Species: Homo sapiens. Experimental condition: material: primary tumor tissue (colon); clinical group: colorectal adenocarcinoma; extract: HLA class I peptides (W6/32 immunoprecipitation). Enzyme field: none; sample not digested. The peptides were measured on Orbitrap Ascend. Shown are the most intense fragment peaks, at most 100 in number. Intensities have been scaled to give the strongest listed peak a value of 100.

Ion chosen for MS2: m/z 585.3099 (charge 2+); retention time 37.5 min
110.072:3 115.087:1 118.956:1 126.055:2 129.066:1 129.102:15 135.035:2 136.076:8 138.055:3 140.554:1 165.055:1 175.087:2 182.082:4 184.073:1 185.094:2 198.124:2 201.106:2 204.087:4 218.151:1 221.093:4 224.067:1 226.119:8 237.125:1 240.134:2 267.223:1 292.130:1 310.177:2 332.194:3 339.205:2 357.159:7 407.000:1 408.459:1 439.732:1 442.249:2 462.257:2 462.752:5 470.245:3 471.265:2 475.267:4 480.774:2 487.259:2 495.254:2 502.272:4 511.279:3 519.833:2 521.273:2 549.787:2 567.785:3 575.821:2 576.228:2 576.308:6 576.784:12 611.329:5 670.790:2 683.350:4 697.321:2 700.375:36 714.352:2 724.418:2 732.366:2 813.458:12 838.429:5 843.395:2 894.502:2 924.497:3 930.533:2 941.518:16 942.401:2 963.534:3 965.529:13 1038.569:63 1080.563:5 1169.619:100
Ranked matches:
#1 MPQIPRDNKA 0.99
PTMs: none | Molecular formula: C49H84N16O15S | Monoisotopic mass: 1168.6023 Da | Share of listed intensity explained: 68% | Bonds covered: 7 of 9 | Protein match: Cyclin-D1-binding protein 1 (CCNDBP1, O95273) | Protein positions: 162-171 | Measured neutral mass: 1168.605 Da | Order not fixed by the main ion series: P5-D7
Identified fragments: 1169.619: precursor | 1038.569: y(9) | 700.375: y(6) | 941.518: y(8) | 813.458: y(7) | 226.119: internal PQ | 357.159: b(3) | 576.308: precursor-18^2+ | 1080.563: b(9) | 462.752: y(8)-17^2+ | 611.329: internal PRDNK | 838.429: b(7) | 683.350: y(6)-17 | 470.245: b(4) | 924.497: y(8)-17 | 332.194: y(3) | 511.279: y(9)-17^2+ | 471.265: y(8)^2+ | 442.249: a(4) | 339.205: internal PQI | 201.106: a(2) | 198.124: internal PQ-28 | 462.257: y(8)-18^2+ | 218.151: y(2)